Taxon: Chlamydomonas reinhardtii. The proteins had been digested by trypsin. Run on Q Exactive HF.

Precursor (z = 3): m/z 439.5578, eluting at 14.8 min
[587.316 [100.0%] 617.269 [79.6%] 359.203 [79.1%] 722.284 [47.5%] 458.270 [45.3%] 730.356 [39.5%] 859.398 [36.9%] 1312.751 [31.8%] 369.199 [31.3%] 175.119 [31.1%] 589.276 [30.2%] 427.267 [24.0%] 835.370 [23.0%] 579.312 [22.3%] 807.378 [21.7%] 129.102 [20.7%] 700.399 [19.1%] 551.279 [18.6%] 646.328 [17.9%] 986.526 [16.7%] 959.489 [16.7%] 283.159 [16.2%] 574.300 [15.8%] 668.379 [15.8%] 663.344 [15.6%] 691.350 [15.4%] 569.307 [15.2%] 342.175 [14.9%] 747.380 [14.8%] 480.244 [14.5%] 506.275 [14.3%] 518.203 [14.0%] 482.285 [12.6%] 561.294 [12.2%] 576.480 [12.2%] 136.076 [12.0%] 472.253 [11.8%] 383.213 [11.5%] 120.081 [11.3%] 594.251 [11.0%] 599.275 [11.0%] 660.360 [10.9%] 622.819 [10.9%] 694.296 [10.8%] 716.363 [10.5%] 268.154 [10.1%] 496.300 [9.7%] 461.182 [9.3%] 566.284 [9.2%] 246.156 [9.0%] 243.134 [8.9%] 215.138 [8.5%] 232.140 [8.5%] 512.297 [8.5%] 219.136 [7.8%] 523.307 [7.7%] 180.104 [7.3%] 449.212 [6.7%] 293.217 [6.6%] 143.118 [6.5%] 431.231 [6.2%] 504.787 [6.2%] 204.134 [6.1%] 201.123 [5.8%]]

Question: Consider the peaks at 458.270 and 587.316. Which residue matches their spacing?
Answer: Gap of 129.046 observed, consistent with residue mass 129.043 for glutamate (E).

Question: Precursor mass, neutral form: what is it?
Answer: 1315.652 Da [(m/z − 1.00728) × 3].

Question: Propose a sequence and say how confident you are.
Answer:
* KGC(cam)DGVLEVPSR, probability 0.99

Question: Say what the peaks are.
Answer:
y1: 175.119
y3++: 180.104
internal-LE-CO: 215.138
internal-LE: 243.134
y3-NH3: 342.175
y3: 359.203
y4: 458.270
b4: 461.182
b5: 518.203
y5-H2O: 569.307
y5: 587.316
a6: 589.276
b6: 617.269
y6: 700.399
b7: 730.356
b8: 859.398

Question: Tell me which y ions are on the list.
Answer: y1, y3, y4, y5 and y6.

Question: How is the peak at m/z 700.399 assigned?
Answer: m/z 700.399 is due to y6, that is, the last 6 residues (LEVPSR), charge 1+.